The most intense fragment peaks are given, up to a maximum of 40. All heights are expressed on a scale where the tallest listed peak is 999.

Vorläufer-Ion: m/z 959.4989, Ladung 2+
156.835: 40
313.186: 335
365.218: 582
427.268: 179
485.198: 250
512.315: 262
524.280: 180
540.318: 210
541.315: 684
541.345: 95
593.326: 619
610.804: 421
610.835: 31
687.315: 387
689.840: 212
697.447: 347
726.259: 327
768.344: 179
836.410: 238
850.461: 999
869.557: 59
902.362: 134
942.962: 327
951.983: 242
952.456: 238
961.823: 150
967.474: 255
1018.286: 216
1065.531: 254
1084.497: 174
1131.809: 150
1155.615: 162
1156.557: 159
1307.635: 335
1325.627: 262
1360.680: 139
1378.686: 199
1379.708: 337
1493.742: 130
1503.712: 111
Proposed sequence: (cam)-LAALNPESNTSGLDIFAK 0.35
Peak annotations: 313.186 [b3], 365.218 [y3], 512.315 [a5], 524.280 [y10-H2O^2], 540.318 [b5], 593.326 [y5], 689.840 [y13^2], 836.410 [b8-NH3], 850.461 [y8], 967.474 [b9], 1065.531 [y10], 1307.635 [b13-H2O], 1360.680 [y13-H2O], 1378.686 [y13]

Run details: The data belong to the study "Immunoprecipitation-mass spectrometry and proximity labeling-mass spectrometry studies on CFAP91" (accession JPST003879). The sample under study is from Mus musculus. Sample details: method: nanoLC-MS/MS, timsTOF Pro. The peptides result from digestion with trypsin.